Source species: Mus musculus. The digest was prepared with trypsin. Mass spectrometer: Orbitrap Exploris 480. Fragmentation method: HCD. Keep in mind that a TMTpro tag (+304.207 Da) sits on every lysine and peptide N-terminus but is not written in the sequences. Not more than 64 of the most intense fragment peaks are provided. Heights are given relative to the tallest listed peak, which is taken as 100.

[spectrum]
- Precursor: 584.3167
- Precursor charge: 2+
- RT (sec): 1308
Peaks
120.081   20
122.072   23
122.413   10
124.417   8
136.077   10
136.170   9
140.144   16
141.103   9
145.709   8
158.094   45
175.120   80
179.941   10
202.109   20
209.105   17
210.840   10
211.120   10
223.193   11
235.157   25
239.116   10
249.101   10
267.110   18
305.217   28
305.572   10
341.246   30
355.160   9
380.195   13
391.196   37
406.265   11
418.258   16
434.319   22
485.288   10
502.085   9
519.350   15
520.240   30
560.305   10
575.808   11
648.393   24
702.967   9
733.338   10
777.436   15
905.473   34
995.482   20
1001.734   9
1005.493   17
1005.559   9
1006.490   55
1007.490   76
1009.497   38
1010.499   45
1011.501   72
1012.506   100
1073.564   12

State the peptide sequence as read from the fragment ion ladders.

With m/z 584.3167 and charge 2+, the precursor has a neutral mass of 1166.619 Da.

The y series is read from the C-terminus and starts from water plus a proton (19.018):
y1 175.120: +156.102 = R
y3 391.196: +216.076 = a gap, perhaps C + L/I, or D + T, or E + S
y4 520.240: +129.044 = E
Between the last y ion and the whole peptide (MH+): 647.39 = a gap, not read here

The b-ion series, read from the N-terminus, with a start of 1.007 (one proton):
b1 406.265: +405.258 = T with the terminal +304.21
b2 519.350: +113.085 = L/I
b3 648.393: +129.043 = E
b4 777.436: +129.043 = E
Difference between MH+ less water and the last b ion: 372.18 = a gap, not read here

So far the sequence reads TLEE<gap 216.076>R, with masses in place of the unread parts. Mass does not tell L from I, so L stands for either.

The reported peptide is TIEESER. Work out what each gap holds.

Gap 216.076 -> SE (216.075)
Total: 1166.610 Da calculated, 1166.619 Da from the precursor.

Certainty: very likely
Ions assigned: y1 at 175.12 | y1-NH3 at 158.09 | y3 at 391.20 | y4 at 520.24 | tag ion at 305.22 | b3 at 648.39 | b2 at 519.35 | b4 at 777.44 | b1 at 406.27 | prec-NH3++ at 575.81